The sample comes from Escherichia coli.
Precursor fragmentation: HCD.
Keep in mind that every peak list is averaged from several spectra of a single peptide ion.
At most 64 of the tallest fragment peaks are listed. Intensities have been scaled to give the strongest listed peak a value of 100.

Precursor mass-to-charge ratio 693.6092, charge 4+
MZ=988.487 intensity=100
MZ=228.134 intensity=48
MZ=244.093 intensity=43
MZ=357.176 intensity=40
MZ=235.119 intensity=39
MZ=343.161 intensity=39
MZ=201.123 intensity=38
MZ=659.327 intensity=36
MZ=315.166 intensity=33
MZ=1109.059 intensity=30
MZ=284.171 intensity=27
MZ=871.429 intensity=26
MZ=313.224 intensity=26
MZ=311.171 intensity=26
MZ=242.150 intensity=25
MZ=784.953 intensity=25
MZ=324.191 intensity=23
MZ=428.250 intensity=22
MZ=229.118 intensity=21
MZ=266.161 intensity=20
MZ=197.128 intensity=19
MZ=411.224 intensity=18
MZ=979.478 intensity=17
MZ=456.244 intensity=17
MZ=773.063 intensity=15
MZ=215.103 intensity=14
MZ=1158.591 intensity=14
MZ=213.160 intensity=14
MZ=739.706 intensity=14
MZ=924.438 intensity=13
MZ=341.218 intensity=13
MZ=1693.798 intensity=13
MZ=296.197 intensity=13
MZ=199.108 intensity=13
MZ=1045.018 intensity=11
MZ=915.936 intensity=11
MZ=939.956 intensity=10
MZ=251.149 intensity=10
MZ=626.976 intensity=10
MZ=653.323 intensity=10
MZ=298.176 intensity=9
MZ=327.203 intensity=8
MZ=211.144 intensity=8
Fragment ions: 284.171 -> y2 | 871.429 -> y14(2+) | 939.956 -> y15(2+) | 626.976 -> y15(3+) | 988.487 -> y16(2+) | 659.327 -> y16(3+) | 1045.018 -> y17(2+) | 1109.059 -> y19(2+) | 739.706 -> y19(3+) | 1158.591 -> y20(2+) | 242.150 -> b3 | 357.176 -> b4 | 456.244 -> b5 | 266.161 -> y2-H2O | 979.478 -> y16-H2O(2+) | 428.250 -> a5 | 228.134 -> int VGA | 244.093 -> int GAD | 327.203 -> int VVGA | 341.218 -> int VGAI | 343.161 -> int GADV
Assignment: LGADVVGAIPHFEFTREYGVESLHK
ID confidence: fairly confident
Modifications: none
Chemical formula: C127H191N33O37
Matched intensity: 58%
Backbone bonds with an ion: 9 of 24